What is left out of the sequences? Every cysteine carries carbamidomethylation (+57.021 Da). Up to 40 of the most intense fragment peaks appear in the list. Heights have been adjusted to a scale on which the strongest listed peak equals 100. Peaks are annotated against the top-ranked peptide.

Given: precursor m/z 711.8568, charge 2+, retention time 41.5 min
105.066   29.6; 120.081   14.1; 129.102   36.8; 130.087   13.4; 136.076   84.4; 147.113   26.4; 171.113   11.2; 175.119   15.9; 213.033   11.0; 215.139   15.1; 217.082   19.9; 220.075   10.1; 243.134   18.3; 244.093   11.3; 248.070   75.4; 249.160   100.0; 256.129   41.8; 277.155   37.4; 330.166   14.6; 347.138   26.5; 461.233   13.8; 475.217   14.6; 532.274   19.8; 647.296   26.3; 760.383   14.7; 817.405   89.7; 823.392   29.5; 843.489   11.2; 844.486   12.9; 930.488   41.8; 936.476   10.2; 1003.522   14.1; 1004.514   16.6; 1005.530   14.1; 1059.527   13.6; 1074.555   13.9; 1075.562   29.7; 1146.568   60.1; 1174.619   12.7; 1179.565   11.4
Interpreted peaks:
147.113 → y1
461.233 → y4
532.274 → y5
647.296 → y6
760.383 → y7
817.405 → y8
930.488 → y9
1059.527 → y10
1146.568 → y11
277.155 → b2
129.102 → y1-H2O
130.087 → y1-NH3
475.217 → b4-H2O
249.160 → a2
171.113 → internal LG
215.139 → internal EL-CO
217.082 → internal SE
243.134 → internal EL
244.093 → internal DQ
330.166 → internal SEL
136.076 → Y immonium
First choice: LYSELGLDADQAK (99%)
Modifications: none | Elemental formula: C62H99N15O23 | Share of listed intensity explained: 63% | Backbone bonds with an ion: 9 of 12 | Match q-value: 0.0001 | Precursor neutral mass: 1421.699 Da | Stretches of unproven order: L1-Y2, D10-A12

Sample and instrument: Enzymatic digestion was performed using trypsin.